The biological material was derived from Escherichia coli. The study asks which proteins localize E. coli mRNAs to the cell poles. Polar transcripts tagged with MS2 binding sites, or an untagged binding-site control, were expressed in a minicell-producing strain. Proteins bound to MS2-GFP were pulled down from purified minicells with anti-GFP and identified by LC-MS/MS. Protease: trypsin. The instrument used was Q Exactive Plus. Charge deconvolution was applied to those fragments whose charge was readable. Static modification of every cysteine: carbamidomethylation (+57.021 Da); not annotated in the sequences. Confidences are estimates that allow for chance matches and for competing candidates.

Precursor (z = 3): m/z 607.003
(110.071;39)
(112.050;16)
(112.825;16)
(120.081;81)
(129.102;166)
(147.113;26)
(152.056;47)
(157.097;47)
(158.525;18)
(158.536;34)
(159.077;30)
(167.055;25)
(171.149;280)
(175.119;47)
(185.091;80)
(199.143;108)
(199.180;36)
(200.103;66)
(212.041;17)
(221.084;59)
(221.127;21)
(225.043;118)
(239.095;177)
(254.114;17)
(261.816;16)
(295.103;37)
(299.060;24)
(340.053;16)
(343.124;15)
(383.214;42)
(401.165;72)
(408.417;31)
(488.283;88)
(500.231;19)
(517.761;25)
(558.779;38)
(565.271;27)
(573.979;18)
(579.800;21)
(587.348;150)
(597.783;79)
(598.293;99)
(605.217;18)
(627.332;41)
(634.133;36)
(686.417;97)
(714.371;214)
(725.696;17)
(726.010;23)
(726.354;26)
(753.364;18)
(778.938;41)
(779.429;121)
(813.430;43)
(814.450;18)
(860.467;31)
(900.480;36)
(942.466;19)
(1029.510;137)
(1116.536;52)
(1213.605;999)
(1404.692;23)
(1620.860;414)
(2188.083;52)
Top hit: VVSDKM[Oxidation]EKSIVVAIER
Confidence in the match: 90%
Competing matches: none in contention
Modifications: oxidation on M6
Theoretical neutral mass: 1817.9921 Da
Protein: Small ribosomal subunit protein uS17 (rpsQ, P0AG65)
Measured neutral mass: 1817.987 Da
Peak identities: a2 at 171.149, y1 at 175.119, b2 at 199.143, y4 at 488.283, b10-17^2 at 558.779, y15^3 at 573.979, y5 at 587.348, y6 at 686.417, y15^2 at 860.467, y14 at 1620.860